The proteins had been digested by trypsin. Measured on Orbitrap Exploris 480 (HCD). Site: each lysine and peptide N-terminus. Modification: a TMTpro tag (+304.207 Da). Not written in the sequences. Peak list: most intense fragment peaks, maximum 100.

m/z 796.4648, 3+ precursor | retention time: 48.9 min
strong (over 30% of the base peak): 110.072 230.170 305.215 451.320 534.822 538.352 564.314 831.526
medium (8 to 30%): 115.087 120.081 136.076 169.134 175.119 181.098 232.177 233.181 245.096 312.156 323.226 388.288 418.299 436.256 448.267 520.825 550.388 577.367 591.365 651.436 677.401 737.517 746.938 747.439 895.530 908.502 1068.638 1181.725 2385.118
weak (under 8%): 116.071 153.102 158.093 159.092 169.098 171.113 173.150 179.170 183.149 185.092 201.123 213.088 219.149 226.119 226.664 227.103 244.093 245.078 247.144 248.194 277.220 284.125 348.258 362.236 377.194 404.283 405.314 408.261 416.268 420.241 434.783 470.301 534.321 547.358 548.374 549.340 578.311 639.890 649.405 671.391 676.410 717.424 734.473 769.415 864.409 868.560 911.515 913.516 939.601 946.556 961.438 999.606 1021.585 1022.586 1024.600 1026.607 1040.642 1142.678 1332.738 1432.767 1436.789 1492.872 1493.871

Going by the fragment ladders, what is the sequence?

Neutral mass 2386.373 Da (precursor m/z 796.4648, 3+).

Reading from the C-terminal end, the y series starts at water plus a proton (19.018):
y1 451.320: +432.302 = K(+304.21)
y2 538.352: +87.032 = S
y3 651.436: +113.084 = L/I
y5 895.530: +244.094 = possibly M(+15.99) + P
What is left from the last y ion to MH+: 1491.85 = an open gap

b series (read from the N-terminus; start 1.007, a proton):
b1 737.517: +736.510 = K(+304.21) with the terminal +304.21
b2 868.560: +131.043 = M
b3 939.601: +71.041 = A
b4 1068.638: +129.037 = E
b5 1181.725: +113.087 = L/I
b 1492.872: +311.147 = an open gap

Result: KMAEL{311.147}{244.094}LSK, incomplete where a mass is shown. Mass does not tell L from I, so L stands for either.

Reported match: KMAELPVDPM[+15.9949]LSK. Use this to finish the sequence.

311.147: PVD, 311.148 by calculation
244.094: PM[+15.9949], 244.088 by calculation
Calculated mass 2386.379 Da; observed 2386.373 Da.

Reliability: high
Fragment assignments: 451.320: y_1, 538.352: y_2, 651.436: y_3, 895.530: y_5, 448.267: y_5++, 737.517: b_1, 868.560: b_2, 434.783: b_2++, 939.601: b_3, 470.301: b_3++, 1068.638: b_4, 534.822: b_4++, 1181.725: b_5, 591.365: b_5++, 639.890: b_6++, 1492.872: b_8, 746.938: b_8++, 734.473: y_4-CH4SO, 831.526: y_5-CH4SO, 416.268: y_5-CH4SO++, 946.556: y_6-CH4SO, 1142.678: y_8-CH4SO, 1040.642: a_4, 312.156: internal PVD, 305.215: cleaved tag, 747.439: b_8++ M+1, 1493.871: b_8 M+1